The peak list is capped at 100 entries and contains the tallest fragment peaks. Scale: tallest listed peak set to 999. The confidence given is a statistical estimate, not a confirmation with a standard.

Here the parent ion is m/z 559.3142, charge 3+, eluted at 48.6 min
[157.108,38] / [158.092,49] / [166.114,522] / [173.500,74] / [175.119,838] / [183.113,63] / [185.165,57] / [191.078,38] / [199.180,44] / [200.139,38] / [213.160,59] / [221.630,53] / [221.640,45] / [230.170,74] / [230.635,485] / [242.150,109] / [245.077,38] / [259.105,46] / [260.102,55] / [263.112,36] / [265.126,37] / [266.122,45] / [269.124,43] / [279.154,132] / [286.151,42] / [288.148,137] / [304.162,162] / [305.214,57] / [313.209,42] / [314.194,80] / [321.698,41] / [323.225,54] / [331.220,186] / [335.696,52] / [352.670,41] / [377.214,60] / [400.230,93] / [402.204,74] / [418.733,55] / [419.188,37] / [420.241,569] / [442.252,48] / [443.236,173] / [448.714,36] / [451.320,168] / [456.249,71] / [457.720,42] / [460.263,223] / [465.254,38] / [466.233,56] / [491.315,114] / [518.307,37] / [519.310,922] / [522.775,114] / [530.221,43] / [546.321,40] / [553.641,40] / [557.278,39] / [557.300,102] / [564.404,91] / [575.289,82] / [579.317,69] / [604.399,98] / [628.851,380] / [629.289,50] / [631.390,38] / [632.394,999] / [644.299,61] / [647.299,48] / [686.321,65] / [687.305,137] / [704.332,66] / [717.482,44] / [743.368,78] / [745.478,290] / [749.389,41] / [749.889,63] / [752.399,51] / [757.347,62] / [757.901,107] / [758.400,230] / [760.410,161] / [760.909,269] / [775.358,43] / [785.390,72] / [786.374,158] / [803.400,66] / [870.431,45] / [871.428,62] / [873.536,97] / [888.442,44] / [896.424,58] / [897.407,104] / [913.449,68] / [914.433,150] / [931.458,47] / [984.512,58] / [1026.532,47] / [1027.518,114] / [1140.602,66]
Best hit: [TMTpro]-DVLLQVEDERR (99%)
Formula: C65[13C]7H123N19[15N]2O24
Calculated monoisotopic mass: 1674.9225 Da
Precursor mass error: -1.1 ppm
Explained intensity: 70%
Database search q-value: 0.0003
Protein match: Myosin-9 (Myh9, Q62812)
Protein's organism: Rattus norvegicus
Observed mass: 1674.921 Da
Annotated peaks:
632.394,b3
519.310,b2
175.119,y1
420.241,b1
166.114,y2^2
230.635,y3^2
628.851,y10^2
745.478,b4
460.263,y3
331.220,y2
443.236,y3-NH3
786.374,y6-NH3
914.433,y7-NH3
288.148,y4^2
687.305,y5-NH3
522.775,y8^2
491.315,a2
1027.518,y8-NH3
242.150,internal LQ
604.399,a3
873.536,b5
575.289,y4
314.194,y2-NH3
402.204,y6^2
785.390,y6-H2O
579.317,y9^2
913.449,y7-H2O
803.400,y6
704.332,y5
1140.602,y9-NH3
686.321,y5-H2O
213.160,internal VL
305.214,tag ion
185.165,internal VL-CO
466.233,y7^2
221.630,y3-H2O^2
158.092,y1-NH3
442.252,y3-H2O
1026.532,y8-H2O
931.458,y7
717.482,a4
530.221,internal EDER
313.209,y2-H2O
457.720,y7-NH3^2
286.151,internal ER
352.670,y5^2
553.641,precursor-NH3^3
557.278,y4-H2O
157.108,y1-H2O
245.077,internal ED

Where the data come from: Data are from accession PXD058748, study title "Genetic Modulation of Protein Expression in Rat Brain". The sample comes from Rattus norvegicus. Experimental condition: material: whole brain. The digestion used trypsin. Spectra from Orbitrap Fusion, fragmentation method HCD.